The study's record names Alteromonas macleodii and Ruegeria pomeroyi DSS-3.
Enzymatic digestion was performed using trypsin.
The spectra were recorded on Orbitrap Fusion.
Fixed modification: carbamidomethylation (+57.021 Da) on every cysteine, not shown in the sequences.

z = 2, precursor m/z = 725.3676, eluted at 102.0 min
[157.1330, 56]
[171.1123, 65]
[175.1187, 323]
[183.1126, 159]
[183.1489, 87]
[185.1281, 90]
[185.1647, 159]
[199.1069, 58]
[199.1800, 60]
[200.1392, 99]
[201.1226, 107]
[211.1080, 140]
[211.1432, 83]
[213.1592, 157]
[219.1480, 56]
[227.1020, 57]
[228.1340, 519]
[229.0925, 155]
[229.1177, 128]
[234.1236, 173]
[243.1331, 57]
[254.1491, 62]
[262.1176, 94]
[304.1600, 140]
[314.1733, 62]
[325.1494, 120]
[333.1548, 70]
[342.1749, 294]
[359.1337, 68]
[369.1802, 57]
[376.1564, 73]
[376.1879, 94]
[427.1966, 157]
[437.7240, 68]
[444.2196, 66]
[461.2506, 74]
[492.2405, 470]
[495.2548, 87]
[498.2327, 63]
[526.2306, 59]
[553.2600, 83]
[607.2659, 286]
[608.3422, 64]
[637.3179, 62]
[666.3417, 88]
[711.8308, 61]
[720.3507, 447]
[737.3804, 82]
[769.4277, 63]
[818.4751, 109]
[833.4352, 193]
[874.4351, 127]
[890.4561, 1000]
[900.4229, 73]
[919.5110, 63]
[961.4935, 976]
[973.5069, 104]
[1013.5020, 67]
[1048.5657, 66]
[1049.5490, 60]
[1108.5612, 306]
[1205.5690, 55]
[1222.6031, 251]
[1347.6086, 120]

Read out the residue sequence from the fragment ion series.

Precursor m/z 725.3676, charge 2+, neutral mass 1448.721 Da.

The y ladder begins at 19.018 (water plus a proton) and is read from the C-terminus:
y1 175.1187: +156.1009 = R
y2 304.1600: +129.0413 = E
y4 492.2405: +188.0805 = tentatively G + M, or S + T, order unknown
y5 607.2659: +115.0254 = D
y6 720.3507: +113.0848 = L/I
y7 833.4352: +113.0845 = L/I
y8 890.4561: +57.0209 = G
y9 961.4935: +71.0374 = A
y10 1108.5612: +147.0677 = F
y11 1222.6031: +114.0419 = N
The gap from the last y ion to the whole peptide (MH+) is 227.12, which corresponds to tentatively A + R, or L/I + N, or Q + V, order unknown

Series: b; read from: N-terminus; start: a proton (1.007):
b2 228.1340: +227.1267 = tentatively A + R, or L/I + N, or Q + V, order unknown
b3 342.1749: +114.0409 = N

Partial sequence: {227.1267}NFAGLLD{188.0805}ER. Any L could be I.

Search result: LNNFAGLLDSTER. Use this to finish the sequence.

227.1267 = LN (calculated 227.127)
188.0805 = ST (calculated 188.080)
Its calculated mass is 1448.726 Da, and the precursor gives 1448.721.

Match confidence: 99%
Peak identities: {"175.1187": "y1+", "304.1600": "y2+", "492.2405": "y4+", "607.2659": "y5+", "720.3507": "y6+", "833.4352": "y7+", "890.4561": "y8+", "961.4935": "y9+", "1108.5612": "y10+", "1222.6031": "y11+", "228.1340": "b2+", "342.1749": "b3+", "1205.5690": "y11-NH3+", "211.1080": "b2-NH3+", "325.1494": "b3-NH3+", "200.1392": "a2+", "171.1123": "int GL", "201.1226": "int LD-CO", "229.0925": "int NN", "229.1177": "int LD", "234.1236": "int NF-CO", "262.1176": "int NF", "333.1548": "int NFA"}